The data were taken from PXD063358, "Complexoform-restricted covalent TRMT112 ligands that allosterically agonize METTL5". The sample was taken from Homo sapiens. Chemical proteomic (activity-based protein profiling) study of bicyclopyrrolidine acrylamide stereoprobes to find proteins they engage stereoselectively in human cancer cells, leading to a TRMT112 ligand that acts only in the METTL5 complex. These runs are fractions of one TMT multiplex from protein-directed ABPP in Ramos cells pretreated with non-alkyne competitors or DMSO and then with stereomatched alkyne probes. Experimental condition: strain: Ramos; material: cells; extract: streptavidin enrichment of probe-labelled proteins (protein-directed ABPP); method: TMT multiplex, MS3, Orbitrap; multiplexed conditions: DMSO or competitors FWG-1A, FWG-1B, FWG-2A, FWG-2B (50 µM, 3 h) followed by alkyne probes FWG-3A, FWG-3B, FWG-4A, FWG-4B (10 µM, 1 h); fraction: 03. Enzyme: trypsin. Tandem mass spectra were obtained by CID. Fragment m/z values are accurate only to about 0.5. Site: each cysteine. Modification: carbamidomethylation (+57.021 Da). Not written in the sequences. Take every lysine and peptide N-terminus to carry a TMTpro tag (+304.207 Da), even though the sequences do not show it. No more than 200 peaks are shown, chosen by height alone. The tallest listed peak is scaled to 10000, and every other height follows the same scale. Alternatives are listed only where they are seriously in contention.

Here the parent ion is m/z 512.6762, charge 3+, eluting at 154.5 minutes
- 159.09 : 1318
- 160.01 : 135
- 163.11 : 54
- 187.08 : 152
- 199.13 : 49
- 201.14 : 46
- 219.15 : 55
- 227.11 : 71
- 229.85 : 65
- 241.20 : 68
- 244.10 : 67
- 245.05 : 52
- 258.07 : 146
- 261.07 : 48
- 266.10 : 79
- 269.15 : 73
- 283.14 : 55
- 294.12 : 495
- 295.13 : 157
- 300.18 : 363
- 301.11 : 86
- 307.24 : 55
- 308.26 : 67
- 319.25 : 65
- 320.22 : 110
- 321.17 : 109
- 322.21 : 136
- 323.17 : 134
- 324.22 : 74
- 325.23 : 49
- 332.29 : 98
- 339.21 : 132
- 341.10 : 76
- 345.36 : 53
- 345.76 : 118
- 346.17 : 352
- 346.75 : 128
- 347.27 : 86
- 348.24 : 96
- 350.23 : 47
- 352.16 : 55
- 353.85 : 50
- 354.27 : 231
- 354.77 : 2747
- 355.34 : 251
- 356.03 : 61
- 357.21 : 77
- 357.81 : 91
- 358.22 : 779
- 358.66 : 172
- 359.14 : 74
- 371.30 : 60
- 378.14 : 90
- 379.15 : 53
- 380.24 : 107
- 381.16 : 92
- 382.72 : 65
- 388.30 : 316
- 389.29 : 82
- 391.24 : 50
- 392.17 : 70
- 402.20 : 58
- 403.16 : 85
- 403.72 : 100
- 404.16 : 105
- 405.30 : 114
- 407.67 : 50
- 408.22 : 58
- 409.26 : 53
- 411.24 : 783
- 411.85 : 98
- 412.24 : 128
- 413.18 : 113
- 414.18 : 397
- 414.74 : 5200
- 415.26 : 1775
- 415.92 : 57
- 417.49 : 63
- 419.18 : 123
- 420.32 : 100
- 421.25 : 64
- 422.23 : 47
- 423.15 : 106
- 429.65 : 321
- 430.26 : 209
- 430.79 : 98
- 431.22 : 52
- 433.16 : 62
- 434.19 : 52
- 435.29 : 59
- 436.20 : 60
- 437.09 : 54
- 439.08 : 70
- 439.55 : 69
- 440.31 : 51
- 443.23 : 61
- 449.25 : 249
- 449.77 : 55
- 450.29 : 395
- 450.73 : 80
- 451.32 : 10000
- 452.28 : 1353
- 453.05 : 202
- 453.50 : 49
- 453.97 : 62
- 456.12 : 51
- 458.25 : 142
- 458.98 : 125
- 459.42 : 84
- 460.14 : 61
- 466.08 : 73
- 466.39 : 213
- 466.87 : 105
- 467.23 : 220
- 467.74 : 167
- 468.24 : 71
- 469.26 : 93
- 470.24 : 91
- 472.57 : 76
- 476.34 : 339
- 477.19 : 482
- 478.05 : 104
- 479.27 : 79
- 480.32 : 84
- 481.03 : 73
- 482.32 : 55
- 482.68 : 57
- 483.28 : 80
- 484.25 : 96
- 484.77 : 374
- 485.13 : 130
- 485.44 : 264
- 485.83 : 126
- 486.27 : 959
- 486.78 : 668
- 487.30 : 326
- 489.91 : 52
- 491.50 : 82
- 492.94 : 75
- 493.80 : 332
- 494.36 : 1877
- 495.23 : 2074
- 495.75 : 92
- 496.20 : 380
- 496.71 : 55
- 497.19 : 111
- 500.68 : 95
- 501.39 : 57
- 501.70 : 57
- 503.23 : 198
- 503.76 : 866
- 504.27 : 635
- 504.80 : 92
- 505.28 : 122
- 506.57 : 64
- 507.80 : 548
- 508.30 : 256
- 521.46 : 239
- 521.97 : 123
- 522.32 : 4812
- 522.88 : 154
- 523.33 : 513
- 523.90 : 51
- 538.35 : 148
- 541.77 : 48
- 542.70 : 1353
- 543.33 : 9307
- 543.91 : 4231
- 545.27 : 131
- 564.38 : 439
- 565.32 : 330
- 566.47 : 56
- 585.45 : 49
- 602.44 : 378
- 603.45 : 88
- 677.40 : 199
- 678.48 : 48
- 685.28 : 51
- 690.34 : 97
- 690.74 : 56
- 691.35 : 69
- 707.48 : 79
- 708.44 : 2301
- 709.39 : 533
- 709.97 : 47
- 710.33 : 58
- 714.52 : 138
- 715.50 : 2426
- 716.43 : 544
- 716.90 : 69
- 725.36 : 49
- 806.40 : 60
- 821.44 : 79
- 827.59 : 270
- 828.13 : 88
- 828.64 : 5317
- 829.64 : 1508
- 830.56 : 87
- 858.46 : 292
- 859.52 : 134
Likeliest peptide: ALIIIWAK
Reliability: firm
Modifications: only the fixed ones; Mass error: -1.9 ppm; Backbone bonds with an ion: 5 of 7; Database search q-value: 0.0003; From protein: Gem-associated protein 4 (GEMIN4, P57678); Species: Homo sapiens
Fragment annotation: imm. W (159.09), y3^2+ (354.77), b4^2+ (358.22), y4^2+ (411.24), b5^2+ (414.74), y1 (451.32), y1 13C (452.28), b6^2+ (507.80), y2 (522.32), b7^2+ (543.33), b3 (602.44), b3 13C (603.45), y3 (708.44), y3 13C (709.39), b4 (715.50), b4 13C (716.43), b5 (828.64), b5 13C (829.64)